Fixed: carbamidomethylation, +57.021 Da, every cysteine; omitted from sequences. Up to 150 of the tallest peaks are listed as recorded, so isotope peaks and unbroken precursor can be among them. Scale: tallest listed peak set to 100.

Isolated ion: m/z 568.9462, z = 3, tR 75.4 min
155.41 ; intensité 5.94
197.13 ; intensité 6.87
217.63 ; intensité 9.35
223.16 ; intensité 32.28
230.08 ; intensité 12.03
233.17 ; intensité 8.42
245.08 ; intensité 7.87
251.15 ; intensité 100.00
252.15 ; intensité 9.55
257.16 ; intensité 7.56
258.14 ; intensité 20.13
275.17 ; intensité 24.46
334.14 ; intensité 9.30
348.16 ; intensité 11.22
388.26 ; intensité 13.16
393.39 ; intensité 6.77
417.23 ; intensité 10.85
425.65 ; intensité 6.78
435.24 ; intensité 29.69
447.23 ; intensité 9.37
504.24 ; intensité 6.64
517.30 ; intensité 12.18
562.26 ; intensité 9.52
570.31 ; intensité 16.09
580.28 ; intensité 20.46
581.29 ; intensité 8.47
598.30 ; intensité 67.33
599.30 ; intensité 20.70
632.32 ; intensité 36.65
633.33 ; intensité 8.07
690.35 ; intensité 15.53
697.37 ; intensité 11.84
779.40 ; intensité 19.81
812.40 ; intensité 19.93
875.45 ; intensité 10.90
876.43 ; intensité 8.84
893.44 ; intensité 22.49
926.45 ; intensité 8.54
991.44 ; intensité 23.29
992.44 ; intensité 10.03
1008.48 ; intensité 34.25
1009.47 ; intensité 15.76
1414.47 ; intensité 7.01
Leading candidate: HLPSYVDNFDELQK
Posterior probability: 0.99
Error: +0.7 ppm; Protein match: Peroxiredoxin-5 (RvY_14834-1, A0A1D1VSP7); Taxon: Ramazzottius varieornatus
Assignments:
251.15 b2
598.30 b5
632.32 y5
1008.48 y8
223.16 a2
435.24 b4
275.17 y2
991.44 y8-NH3
893.44 y7
599.30 b5 M+1
580.28 b5-H2O
258.14 y2-NH3
812.40 b7
779.40 y6
570.31 a5
388.26 y3
517.30 y4
230.08 int DN
697.37 b6
348.16 int PSY
875.45 y7-H2O
417.23 b4-H2O
992.44 y8-NH3 M+1
252.15 b2 M+1
562.26 int PSYVD
447.23 y7++
926.45 b8
581.29 b5-H2O M+1
245.08 int DE
257.16 y2-H2O

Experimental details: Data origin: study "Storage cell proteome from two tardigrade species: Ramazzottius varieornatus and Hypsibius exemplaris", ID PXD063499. Species in the dataset: Ramazzottius varieornatus and Hypsibius exemplaris. The sample: material: storage cells; treatment: starved 48 h. Peptides were generated by digestion with trypsin. Spectra from Orbitrap Exploris 480, fragmentation method HCD.